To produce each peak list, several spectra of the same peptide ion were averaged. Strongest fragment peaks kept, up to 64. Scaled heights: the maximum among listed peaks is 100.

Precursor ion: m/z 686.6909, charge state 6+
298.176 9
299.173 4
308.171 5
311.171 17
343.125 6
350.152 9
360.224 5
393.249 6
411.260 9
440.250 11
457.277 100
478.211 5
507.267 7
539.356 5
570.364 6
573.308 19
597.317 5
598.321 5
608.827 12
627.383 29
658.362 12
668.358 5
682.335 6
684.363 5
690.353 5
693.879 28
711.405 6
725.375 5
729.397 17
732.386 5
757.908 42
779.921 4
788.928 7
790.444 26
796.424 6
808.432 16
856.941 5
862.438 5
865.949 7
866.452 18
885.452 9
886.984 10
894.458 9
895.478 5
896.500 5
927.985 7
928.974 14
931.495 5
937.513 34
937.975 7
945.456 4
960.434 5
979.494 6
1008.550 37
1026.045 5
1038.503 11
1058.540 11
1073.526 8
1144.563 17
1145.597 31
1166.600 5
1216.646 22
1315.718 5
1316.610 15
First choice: FMAQMLTHIAGDKPVTILTATSGDTGAAVAHAFYGLPNVK
Reliability: firm
Elemental formula: C185H292N48O54S2
Calculated monoisotopic mass: 4114.1020 Da
Intensity explained: 75%
Backbone bonds with an ion: 24 of 39
Protein match: Threonine synthase (thrC, P00934)
Protein positions: 113-152
Protein's organism: Escherichia coli
Order taken from the database: F1-A3, M5-H8, G11-D12, K13-I17, L18-T21, N38-K40
Ions assigned: y3 +NVK 360.224; y4 +P 457.277; y5 +L 570.364; y6 +G 627.383; y7 +Y 790.444; y8 +F 937.513; y9 +A 1008.550; y10^2+ +H 573.308; y11 +A 1216.646; y11^2+ 608.827; y12 +V 1315.718; y12^2+ 658.362; y13^2+ +A 693.879; y14^2+ +A 729.397; y15^2+ +G 757.908; y16^2+ +T 808.432; y17^2+ +D 865.949; y18^2+ +G 894.458; y19^2+ +S 937.975; b3 +FMA 350.152; b4 +Q 478.211; b8 960.434; b9 +I 1073.526; b10 +A 1144.563; b12 +GD 1316.610; b17^2+ 927.985; y4-17 440.250; y17-18^2+ 856.941; y18-18^2+ 885.452; y19-18^2+ 928.974; y20-18^2+ 979.494; b16-18^2+ 862.438; b19-18^2+ 1026.045; PVT internal 298.176; GAAV internal 299.173; VAH internal 308.171; PNV internal 311.171; PVTI internal 411.260

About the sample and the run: Derived from Escherichia coli. Fragmentation used: HCD.